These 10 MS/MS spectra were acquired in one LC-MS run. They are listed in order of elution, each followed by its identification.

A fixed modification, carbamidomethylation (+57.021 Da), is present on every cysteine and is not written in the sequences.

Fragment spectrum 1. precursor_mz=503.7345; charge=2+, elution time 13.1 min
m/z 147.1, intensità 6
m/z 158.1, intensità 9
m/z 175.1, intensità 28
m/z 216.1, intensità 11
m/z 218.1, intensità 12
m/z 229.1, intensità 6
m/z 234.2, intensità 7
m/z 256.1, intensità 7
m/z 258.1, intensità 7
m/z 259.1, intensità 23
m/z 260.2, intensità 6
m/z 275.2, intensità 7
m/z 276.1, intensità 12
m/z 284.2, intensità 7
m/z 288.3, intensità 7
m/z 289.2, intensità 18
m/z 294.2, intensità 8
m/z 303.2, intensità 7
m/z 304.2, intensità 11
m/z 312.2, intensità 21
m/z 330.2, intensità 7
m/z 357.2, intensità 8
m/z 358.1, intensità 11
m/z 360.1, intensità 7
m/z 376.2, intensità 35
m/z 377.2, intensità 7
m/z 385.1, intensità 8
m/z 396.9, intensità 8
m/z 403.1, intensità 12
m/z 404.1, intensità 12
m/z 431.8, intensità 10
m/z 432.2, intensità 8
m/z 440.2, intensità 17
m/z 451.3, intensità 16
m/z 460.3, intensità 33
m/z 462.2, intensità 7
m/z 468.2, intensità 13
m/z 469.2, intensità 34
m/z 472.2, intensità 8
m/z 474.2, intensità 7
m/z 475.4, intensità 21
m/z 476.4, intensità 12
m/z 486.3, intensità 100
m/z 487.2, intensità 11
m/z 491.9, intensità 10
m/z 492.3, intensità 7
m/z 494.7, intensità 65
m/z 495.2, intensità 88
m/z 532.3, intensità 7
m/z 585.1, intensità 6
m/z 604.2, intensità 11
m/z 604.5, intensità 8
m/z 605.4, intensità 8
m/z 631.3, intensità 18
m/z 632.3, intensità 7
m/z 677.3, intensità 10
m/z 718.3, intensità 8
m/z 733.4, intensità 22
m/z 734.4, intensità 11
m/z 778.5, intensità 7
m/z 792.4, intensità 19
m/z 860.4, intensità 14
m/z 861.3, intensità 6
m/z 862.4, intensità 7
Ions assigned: y1 147.1 | y2 218.1 | b3-H2O 256.1 | y3 289.2 | y4 376.2 | y4 isotope 377.2 | b4-H2O 385.1 | b4 403.1 | y8^2 431.8 | y9^2 or y5 475.4 | precursor-H2O^2 494.7 | b5 532.3 | y6 604.2 | b6 631.3 | b6 isotope 632.3 | b7 718.3 | y7 733.4 | y7 isotope 734.4 | b9 860.4 | b9 isotope 861.3 | y8 862.4
Proposed peptide: GSEEEVSAAK
Conf.: 0.99
Elemental formula: C40H67N11O19
Calculated monoisotopic mass: 1005.4615 Da
Source protein: ABC1 atypical kinase-like domain-containing protein (AB1Y20_015845, A0AB34JZP6)
Neutral mass: 1005.454 Da

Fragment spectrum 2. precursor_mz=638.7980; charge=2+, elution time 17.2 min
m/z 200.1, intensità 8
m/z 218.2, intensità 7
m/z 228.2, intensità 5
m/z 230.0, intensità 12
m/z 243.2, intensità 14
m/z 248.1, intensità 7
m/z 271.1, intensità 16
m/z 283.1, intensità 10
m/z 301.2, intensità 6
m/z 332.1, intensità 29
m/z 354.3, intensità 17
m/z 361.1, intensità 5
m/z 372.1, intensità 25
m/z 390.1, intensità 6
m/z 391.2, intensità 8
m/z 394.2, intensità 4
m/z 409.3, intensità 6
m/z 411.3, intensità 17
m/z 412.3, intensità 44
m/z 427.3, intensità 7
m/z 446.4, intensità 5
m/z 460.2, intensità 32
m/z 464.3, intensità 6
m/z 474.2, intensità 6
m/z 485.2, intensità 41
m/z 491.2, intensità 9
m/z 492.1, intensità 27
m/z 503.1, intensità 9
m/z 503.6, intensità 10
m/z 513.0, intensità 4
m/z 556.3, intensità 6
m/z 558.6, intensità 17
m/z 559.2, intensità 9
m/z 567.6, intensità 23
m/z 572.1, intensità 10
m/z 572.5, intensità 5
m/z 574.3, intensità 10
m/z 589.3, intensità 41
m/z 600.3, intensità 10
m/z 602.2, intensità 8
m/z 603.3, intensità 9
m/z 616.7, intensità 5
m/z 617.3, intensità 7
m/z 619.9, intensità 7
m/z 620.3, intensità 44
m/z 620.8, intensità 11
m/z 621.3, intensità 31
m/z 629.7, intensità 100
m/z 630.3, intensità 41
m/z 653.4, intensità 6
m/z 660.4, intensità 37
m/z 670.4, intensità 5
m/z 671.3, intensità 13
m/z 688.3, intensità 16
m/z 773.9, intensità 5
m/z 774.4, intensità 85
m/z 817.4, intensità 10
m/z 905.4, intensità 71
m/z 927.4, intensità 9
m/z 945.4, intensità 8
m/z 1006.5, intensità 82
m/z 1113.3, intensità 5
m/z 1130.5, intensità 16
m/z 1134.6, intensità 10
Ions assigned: b3 200.1 | y2 218.2 | a4 243.2 | b4 271.1 | y3 332.1 | b5-H2O 354.3 | b5 372.1 | y4 460.2 | b6-H2O 485.2 | b6 503.1 | y5 589.3 | b7-NH3 600.3 | y12^2 603.3 | b7 617.3 | precursor-H2O^2 629.7 | y6 660.4 | b8-H2O 670.4 | b8-NH3 671.3 | b8 688.3 | y7 774.4 | b9 817.4 | y8 905.4 | b10-H2O 927.4 | b10 945.4 | y9 1006.5 | b12 1130.5 | y11 1134.6
Proposed peptide: AAGATMNAEQNAK
Conf.: 0.99
Elemental formula: C50H85N17O20S
Calculated monoisotopic mass: 1275.5877 Da
Source protein: WIBG Mago-binding domain-containing protein (AB1Y20_016463, A0AB34IFY5)
Neutral mass: 1275.581 Da

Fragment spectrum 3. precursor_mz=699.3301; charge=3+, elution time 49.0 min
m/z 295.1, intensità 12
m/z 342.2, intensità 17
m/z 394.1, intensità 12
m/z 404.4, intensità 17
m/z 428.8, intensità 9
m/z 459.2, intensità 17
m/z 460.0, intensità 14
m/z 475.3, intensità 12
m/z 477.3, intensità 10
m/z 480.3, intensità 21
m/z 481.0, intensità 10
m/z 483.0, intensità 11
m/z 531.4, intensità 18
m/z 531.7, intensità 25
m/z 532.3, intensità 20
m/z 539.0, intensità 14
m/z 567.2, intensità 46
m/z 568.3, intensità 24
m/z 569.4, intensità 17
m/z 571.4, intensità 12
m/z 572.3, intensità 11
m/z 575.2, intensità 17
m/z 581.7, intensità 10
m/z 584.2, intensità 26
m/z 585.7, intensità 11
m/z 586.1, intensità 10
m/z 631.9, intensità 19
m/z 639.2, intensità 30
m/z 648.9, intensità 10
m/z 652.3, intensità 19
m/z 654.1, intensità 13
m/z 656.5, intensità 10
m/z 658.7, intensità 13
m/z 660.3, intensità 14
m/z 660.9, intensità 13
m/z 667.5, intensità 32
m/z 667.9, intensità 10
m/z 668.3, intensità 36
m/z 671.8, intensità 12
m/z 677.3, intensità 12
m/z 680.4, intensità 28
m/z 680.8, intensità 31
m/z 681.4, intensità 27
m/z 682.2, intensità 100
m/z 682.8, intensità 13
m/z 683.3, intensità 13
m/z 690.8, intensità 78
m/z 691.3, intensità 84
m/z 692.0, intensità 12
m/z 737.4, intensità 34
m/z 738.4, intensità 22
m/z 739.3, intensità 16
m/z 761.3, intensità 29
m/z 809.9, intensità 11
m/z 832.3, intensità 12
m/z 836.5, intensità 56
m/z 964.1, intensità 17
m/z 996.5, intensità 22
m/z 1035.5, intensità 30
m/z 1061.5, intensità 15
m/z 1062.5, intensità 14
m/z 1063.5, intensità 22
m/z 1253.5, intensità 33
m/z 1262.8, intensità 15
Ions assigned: y4 480.3 | y9^2 or b8^2 483.0 | y10^2 531.4 | y5 567.2 | y6 680.4 | y7 737.4 | y8 836.5 | b9 1035.5 | y10 1061.5
Proposed peptide: KFNQASQCAPQVGLSDM[Oxidation]AK
Conf.: 0.90
Elemental formula: C87H142N26O30S2
Calculated monoisotopic mass: 2094.9827 Da
Source protein: Uncharacterized protein (AB1Y20_019832, A0AB34JW83)
Neutral mass: 2094.968 Da

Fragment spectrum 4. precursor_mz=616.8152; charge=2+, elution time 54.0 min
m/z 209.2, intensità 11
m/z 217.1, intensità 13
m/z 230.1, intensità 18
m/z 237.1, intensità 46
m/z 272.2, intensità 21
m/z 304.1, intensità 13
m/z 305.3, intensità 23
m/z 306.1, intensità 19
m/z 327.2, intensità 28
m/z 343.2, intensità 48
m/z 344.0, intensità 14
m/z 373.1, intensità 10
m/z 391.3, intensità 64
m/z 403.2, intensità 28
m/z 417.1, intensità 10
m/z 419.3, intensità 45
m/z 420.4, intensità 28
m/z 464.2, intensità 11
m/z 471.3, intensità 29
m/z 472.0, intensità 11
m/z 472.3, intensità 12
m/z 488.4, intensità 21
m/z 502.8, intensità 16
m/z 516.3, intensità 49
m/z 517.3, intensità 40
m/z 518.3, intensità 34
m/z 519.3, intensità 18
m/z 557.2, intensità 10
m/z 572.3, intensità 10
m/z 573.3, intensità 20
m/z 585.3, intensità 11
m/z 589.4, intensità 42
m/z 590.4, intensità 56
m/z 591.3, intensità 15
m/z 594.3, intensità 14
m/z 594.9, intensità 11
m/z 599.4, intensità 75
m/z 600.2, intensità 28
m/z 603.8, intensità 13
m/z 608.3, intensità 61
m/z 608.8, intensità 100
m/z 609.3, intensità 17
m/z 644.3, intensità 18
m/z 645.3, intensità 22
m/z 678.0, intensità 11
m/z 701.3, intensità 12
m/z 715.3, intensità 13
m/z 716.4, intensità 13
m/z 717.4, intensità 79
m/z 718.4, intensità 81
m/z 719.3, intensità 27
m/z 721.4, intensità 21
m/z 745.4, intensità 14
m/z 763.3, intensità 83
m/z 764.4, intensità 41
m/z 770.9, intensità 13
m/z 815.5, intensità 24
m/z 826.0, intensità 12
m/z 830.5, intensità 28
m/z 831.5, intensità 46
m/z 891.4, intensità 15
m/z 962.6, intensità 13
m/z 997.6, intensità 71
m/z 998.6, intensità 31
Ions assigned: b3 272.2 | y3 305.3 | b4 403.2 | y4 419.3 | a5 488.4 | b5 516.3 | y6-NH3 572.3 | y6 589.4 | precursor-NH3^2 608.8 | b6 644.3 | b7 715.3 | y7 717.4 | y8 830.5
Proposed peptide: VGDMIQAVNGTK
Conf.: 0.99
Elemental formula: C51H89N15O18S
Calculated monoisotopic mass: 1231.6231 Da
Source protein: Calmodulin (AB1Y20_001329, A0AB34KD48)
Neutral mass: 1231.616 Da

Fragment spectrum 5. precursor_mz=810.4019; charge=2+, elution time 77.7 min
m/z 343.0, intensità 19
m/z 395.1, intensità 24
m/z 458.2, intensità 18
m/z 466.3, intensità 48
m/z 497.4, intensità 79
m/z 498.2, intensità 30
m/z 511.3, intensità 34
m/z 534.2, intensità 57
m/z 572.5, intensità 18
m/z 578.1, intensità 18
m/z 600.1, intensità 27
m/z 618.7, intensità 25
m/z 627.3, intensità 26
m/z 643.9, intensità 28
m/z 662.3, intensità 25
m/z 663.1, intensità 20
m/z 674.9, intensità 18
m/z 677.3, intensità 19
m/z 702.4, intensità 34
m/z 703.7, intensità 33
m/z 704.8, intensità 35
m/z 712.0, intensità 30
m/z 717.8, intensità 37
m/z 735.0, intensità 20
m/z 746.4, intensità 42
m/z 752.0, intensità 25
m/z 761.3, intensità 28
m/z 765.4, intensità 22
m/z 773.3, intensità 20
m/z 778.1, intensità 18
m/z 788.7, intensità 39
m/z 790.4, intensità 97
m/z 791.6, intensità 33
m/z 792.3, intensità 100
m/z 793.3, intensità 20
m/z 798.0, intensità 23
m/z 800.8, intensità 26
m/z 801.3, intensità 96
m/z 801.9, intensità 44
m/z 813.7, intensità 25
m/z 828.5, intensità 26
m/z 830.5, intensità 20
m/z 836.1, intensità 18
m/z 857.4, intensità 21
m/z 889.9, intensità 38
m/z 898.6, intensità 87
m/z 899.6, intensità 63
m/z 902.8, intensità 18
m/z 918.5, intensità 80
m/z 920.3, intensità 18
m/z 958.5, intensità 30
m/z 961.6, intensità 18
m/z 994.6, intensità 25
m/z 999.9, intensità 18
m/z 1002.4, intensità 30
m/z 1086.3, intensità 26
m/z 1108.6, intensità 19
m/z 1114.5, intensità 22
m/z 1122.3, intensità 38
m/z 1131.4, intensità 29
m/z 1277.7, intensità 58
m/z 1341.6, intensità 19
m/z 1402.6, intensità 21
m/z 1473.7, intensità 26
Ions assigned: b5 458.2 | y5 534.2 | y6 662.3 | b7 702.4 | y8 790.4 | precursor-H2O^2 801.3 | b8 830.5 | y9 918.5 | b10 958.5 | y12 1277.7 | b14 1402.6 | b15 1473.7
Proposed peptide: ASALDMLQGAQSTQAK
Conf.: 0.99
Elemental formula: C66H114N20O25S
Calculated monoisotopic mass: 1618.7985 Da
Source protein: WW domain-containing protein (AB1Y20_001600, A0AB34KD11)
Neutral mass: 1618.789 Da

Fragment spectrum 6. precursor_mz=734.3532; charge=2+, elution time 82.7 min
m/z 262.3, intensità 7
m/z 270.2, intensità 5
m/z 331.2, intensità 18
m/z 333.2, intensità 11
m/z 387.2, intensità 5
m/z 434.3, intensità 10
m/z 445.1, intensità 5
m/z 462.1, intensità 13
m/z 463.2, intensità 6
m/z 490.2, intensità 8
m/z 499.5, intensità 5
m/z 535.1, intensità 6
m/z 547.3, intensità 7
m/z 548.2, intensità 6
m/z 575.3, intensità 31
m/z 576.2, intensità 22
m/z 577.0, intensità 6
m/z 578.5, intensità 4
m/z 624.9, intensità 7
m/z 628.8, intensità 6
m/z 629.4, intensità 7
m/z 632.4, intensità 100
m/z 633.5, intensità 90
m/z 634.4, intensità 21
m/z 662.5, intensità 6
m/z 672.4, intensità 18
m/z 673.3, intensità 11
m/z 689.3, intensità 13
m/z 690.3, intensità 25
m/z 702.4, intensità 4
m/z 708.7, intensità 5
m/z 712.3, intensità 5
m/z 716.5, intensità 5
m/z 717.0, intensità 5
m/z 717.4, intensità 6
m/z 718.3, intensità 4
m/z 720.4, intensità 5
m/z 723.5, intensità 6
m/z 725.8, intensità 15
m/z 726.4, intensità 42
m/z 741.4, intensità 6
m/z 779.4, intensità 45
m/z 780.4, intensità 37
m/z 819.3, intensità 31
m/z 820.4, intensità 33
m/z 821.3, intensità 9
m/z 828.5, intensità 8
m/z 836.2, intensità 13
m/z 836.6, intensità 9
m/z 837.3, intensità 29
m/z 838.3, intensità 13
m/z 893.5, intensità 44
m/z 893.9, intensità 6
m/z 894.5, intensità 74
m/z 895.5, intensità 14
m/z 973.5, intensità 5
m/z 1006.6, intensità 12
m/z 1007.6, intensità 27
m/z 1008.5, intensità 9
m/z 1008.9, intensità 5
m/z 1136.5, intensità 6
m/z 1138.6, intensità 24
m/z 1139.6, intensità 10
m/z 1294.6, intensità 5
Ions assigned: y2 262.3 | b3 331.2 | y3 333.2 | y4 434.3 | b4-NH3 445.1 | b4 462.1 | a5 547.3 | b5 575.3 | y6 632.4 | b6-NH3 672.4 | b6 689.3 | y7 779.4 | b7 836.6 | y8 893.5 | y9 1006.6
Proposed peptide: MAQMLNFPTTASR
Conf.: 0.99
Elemental formula: C62H102N18O19S2
Calculated monoisotopic mass: 1466.7010 Da
Source protein: Eukaryotic translation initiation factor 3 subunit A (AB1Y20_015703, A0AB34JZA6)
Neutral mass: 1466.692 Da

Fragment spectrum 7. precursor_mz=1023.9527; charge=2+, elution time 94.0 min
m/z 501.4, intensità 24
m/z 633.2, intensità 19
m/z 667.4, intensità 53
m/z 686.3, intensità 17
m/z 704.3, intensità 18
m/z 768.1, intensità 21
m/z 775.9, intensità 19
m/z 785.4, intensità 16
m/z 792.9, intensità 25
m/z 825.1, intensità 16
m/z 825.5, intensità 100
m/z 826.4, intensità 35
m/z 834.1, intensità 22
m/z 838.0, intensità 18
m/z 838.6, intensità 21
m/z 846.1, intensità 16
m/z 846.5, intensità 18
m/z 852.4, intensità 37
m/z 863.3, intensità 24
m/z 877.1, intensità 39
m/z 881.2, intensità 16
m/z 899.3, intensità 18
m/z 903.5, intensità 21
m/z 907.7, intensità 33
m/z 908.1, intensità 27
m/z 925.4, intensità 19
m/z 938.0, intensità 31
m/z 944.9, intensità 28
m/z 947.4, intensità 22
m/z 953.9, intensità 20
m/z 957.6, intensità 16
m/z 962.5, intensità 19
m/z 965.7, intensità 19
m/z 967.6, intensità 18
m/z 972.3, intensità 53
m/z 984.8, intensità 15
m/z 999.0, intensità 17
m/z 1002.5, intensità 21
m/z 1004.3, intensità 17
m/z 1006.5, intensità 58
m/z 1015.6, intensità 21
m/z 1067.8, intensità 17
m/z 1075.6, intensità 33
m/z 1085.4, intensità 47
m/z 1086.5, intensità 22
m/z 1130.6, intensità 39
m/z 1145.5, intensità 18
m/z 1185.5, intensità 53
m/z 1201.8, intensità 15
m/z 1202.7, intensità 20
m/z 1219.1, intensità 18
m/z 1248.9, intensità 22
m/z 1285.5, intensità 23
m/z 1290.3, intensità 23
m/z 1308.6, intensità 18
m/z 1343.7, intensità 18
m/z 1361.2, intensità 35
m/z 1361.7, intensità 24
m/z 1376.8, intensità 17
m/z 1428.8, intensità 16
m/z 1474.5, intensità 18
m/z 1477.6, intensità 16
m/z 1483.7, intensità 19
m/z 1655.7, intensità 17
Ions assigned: b6 633.2 | y6 667.4 | y7 768.1 | y8 825.5 | y8 isotope 826.4 | y15^2 838.0 | b8 863.3 | b9 962.5 | y9 972.3 | b10 1075.6 | y10 1085.4 | y10 isotope 1086.5 | y12 1285.5
Proposed peptide: GAEDPYETVLFGTGSCTSR
Conf.: 0.99
Elemental formula: C86H131N23O33S
Calculated monoisotopic mass: 2045.9000 Da
Source protein: PS II complex 12 kDa extrinsic protein (AB1Y20_015793, A0AB34K211)
Neutral mass: 2045.891 Da

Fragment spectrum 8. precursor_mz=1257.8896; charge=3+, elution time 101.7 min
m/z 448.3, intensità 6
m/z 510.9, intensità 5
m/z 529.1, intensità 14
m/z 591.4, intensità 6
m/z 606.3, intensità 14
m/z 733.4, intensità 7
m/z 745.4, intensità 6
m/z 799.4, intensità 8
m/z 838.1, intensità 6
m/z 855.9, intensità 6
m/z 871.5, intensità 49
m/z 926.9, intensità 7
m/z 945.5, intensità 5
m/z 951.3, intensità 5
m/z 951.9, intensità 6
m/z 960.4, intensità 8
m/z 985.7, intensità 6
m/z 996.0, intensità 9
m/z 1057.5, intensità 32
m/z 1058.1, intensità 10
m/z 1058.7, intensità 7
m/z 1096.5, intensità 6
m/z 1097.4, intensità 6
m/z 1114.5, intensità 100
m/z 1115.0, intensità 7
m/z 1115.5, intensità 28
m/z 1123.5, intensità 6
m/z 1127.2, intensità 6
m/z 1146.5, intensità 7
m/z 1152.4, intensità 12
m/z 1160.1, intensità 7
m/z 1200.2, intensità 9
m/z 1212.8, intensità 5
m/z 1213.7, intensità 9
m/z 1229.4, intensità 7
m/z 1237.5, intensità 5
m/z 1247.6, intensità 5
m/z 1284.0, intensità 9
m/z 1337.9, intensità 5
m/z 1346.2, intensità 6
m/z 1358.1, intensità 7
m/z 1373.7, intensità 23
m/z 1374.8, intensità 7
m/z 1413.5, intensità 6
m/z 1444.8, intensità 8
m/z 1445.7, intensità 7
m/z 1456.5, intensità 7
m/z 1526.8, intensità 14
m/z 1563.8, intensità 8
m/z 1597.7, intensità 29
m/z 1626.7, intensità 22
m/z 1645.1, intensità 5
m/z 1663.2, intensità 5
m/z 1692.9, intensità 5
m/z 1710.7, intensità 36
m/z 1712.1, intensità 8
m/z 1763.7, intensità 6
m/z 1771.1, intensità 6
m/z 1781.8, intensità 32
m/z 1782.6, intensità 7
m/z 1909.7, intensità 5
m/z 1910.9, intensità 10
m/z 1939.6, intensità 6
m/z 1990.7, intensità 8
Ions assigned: y3 448.3 | y9^2 529.1 | y5 606.3 | y8 960.4 | y18^2 996.0 | y9 1057.5 | y10-H2O 1096.5 | y10 1114.5 | y21^2 1123.5 | b11 1152.4 | b23^2 1200.2 | y11 1213.7 | y25^2 1346.2 | b26^2 1358.1 | y12 1373.7 | y12 isotope 1374.8 | b13 1413.5 | b14 1526.8 | b15 1597.7 | b16 1710.7 | y32^2 1712.1 | b17 1781.8 | b18 1910.9 | y18 1990.7
Proposed peptide: QGYGLTETCAATCIALAEDNSTACVGPPQESACIR
Conf.: 0.98
Elemental formula: C153H247N45O58S4
Calculated monoisotopic mass: 3770.6644 Da
Source protein: AMP-dependent synthetase/ligase domain-containing protein (AB1Y20_002949, A0AB34JAL9)
Neutral mass: 3770.647 Da

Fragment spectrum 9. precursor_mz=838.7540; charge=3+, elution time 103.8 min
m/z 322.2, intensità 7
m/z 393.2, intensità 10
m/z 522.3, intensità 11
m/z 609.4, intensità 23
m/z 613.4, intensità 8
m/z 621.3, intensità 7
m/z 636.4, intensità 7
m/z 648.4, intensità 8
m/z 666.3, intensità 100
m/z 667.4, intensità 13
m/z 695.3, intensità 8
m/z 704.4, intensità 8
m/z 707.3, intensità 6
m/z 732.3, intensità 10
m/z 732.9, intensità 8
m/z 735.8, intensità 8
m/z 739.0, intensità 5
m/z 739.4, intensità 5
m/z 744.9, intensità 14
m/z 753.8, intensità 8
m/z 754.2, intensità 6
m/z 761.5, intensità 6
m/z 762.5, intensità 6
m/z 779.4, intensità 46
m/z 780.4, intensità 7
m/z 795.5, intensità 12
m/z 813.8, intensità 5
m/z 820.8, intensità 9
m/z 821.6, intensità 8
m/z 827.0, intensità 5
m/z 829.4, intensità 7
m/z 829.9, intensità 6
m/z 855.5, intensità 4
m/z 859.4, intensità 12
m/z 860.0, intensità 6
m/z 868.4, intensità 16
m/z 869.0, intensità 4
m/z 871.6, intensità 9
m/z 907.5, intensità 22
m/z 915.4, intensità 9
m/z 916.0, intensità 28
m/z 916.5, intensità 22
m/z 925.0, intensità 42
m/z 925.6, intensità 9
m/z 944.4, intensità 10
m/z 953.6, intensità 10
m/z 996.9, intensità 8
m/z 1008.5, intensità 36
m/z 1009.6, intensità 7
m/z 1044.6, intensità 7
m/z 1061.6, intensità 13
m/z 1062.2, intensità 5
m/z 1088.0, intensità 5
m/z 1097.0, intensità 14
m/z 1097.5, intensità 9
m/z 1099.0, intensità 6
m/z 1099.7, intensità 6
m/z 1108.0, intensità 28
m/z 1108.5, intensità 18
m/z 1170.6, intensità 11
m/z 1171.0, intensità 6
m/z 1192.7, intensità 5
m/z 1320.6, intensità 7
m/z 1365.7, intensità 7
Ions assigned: y2 322.2 | y3 393.2 | y4 522.3 | y5 609.4 | y6-H2O 648.4 | y6 666.3 | y6 isotope 667.4 | b14-H2O^2 695.3 | b14^2 704.4 | b15-H2O^2 744.9 | b15^2 754.2 | y7 779.4 | y7 isotope 780.4 | b17-H2O^2 859.4 | b17^2 868.4 | y8 907.5 | b18-H2O^2 916.0 | b18^2 925.0 | b19-H2O^2 944.4 | b19^2 953.6 | y9 1008.5 | y9 isotope 1009.6 | b21^2 1061.6 | b22-H2O^2 1088.0 | b22^2 1097.0 | y21^2 1108.0 | b23^2 1170.6 | b11 1192.7 | b13 1320.6
Proposed peptide: LSVPEPAHFVDGASVTQLGSEAFR
Conf.: 0.99
Elemental formula: C112H172N30O36
Calculated monoisotopic mass: 2513.2551 Da
Source protein: Threonine dehydratase (AB1Y20_008456, A0AB34IQD1)
Neutral mass: 2513.240 Da

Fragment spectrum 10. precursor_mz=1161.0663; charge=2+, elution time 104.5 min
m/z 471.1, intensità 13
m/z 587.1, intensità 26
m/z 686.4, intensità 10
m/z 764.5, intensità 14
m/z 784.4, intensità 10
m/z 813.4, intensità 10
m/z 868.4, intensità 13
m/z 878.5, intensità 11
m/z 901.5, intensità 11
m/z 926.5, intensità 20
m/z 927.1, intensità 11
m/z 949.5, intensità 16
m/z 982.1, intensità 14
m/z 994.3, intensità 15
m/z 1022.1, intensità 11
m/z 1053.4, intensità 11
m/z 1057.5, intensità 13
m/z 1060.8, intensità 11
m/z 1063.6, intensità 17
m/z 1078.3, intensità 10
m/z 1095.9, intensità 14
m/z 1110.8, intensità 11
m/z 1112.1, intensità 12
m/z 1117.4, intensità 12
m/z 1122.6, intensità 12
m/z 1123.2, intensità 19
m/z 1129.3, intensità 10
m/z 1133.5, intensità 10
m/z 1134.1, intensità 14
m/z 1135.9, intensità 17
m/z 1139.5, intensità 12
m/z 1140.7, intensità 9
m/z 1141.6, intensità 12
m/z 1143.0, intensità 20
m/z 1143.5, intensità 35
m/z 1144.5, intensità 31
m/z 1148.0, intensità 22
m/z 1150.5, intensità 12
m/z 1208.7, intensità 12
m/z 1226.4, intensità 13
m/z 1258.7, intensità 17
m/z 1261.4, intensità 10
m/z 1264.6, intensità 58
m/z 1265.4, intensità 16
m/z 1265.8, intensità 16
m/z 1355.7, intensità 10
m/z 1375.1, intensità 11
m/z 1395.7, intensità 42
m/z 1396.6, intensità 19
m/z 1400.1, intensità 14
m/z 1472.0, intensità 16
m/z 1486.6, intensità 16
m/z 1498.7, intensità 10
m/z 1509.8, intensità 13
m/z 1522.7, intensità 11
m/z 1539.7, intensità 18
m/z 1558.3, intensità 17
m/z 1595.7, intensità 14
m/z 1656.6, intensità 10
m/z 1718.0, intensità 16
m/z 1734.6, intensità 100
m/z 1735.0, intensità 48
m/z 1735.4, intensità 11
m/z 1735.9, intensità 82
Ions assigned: b5 587.1 | y7 764.5 | b7 813.4 | b8 926.5 | b9 1057.5 | y10 1063.6 | y11-NH3 1133.5 | y11 1150.5 | b12 1258.7 | y13 1264.6 | y14 1395.7 | y14 isotope 1396.6 | b15-H2O 1539.7 | y17 1734.6
Proposed peptide: LAECIPELMGGSADLTTSNLTK
Conf.: 0.90
Elemental formula: C97H165N25O36S2
Calculated monoisotopic mass: 2320.1290 Da
Source protein: transketolase (AB1Y20_017013, A0AB34IB24)
Neutral mass: 2320.118 Da

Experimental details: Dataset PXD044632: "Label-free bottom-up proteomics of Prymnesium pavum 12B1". The sample derives from Prymnesium parvum. Conditions of this sample: strain: 12B1; material: lyophilized cell pellet; extract: tryptic peptides (urea/SDS lysate). Enzyme used for proteolysis: trypsin. Run on Orbitrap Fusion, fragmented with CID. Fragments were measured at unit resolution, so match them within 0.5 m/z.